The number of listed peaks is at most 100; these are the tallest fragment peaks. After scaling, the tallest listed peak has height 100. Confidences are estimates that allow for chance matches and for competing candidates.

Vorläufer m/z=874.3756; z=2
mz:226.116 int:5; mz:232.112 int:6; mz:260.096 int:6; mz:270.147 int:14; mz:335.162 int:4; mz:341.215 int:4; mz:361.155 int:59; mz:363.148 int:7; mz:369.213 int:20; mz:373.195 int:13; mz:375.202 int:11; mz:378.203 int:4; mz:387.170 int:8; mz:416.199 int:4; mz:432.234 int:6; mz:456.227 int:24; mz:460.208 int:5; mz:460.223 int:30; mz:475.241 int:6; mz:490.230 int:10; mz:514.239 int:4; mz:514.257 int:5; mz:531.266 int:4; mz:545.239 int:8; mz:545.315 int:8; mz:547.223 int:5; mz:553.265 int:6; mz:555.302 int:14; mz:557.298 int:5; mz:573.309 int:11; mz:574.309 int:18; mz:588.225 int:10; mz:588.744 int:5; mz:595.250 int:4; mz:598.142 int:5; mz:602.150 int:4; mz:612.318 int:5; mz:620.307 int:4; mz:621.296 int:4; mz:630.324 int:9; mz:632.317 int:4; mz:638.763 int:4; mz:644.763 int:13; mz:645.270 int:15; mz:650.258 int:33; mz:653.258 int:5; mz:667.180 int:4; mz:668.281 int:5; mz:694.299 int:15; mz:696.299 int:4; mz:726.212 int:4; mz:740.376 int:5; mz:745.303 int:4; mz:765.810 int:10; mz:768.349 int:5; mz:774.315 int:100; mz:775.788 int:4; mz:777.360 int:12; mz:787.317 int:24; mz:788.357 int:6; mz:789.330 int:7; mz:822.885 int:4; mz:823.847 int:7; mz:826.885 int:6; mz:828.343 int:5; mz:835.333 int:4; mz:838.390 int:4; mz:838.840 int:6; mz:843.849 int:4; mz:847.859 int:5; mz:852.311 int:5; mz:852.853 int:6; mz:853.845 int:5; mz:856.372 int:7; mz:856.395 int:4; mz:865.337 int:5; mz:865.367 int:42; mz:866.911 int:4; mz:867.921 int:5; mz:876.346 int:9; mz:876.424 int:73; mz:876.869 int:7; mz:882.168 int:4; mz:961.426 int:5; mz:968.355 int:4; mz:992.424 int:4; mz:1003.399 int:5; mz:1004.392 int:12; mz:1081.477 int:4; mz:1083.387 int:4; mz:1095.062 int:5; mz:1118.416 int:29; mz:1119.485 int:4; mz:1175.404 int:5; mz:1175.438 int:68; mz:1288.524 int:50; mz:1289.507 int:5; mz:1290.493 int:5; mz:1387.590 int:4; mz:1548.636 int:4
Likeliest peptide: TVC[Carbamidomethyl]VLGDESHC[Carbamidomethyl]DEAR
Chance of being right: 0.99
Also possible: none
Mods: carbamidomethylation on C3 and carbamidomethylation on C11 | Calculated monoisotopic mass: 1746.7301 Da | Error: +3.7 ppm | Matched intensity: 54% | Bonds covered: 11 of 14 | Peptide ends: one end was not made by the enzyme | Residues whose order the peaks leave open: E8-S9, E13-R15
Peaks accounted for:
- 375.202: y3
- 490.230: y4
- 650.258: y5
- 787.317: y6
- 1003.399: y8
- 1118.416: y9
- 1175.438: y10
- 588.225: y10(2+)
- 1288.524: y11
- 644.763: y11(2+)
- 1387.590: y12
- 694.299: y12(2+)
- 774.315: y13(2+)
- 823.847: y14(2+)
- 361.155: b3
- 460.223: b4
- 573.309: b5
- 630.324: b6
- 961.426: b9
- 765.810: y13-NH3(2+)
- 555.302: b5-H2O
- 612.318: b6-H2O
- 856.395: b8-H2O
- 545.315: a5
- 865.367: precursor-H2O(2+)
- 645.270: y11(2+)+i

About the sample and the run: The sample was taken from Adineta vaga. Recorded for this sample: material: whole animal soluble protein extract. Digested with trypsin. The mass spectrometer used for acquisition was timsTOF Pro.